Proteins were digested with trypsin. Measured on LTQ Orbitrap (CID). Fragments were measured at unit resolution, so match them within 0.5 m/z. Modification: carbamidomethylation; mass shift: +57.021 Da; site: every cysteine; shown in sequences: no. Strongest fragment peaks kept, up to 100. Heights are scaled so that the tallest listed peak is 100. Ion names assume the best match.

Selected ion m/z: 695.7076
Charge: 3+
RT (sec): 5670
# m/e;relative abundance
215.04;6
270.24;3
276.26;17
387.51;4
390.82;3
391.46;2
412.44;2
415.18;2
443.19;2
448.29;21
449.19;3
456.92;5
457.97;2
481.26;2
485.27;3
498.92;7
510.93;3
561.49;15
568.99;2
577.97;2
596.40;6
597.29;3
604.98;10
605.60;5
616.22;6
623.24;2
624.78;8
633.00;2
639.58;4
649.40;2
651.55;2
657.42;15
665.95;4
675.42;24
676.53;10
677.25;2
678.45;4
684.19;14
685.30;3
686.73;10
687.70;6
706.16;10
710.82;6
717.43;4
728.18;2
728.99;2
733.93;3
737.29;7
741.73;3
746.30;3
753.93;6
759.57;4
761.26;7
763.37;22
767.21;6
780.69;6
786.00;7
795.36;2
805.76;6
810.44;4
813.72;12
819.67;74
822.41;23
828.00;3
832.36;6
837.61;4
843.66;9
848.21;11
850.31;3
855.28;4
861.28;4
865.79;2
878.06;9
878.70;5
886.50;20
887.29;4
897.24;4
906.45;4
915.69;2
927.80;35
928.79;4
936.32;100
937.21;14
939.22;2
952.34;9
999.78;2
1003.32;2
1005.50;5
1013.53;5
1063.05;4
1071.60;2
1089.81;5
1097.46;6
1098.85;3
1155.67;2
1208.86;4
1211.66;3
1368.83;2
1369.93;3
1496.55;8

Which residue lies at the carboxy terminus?
R, that is, arginine.

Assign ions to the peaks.
936.32 -> y17²⁺, 819.67 -> b15²⁺, 675.42 -> y6, 822.41 -> y15²⁺, 763.37 -> b14²⁺, 448.29 -> y4, 886.50 -> y16²⁺, 276.26 -> y2, 561.49 -> y5, 657.42 -> y6-H2O, 848.21 -> b16²⁺, 604.98 -> b11-H2O²⁺, 706.16 -> b13²⁺, 676.53 -> y6 iso1, 498.92 -> y9²⁺, 1089.81 -> b10, 837.61 -> b8-H2O, 449.19 -> y4 iso1, 746.30 -> y7

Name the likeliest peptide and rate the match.
TLVEGLELFSHLANIGDTR
Estimated confidence: almost certain, 99%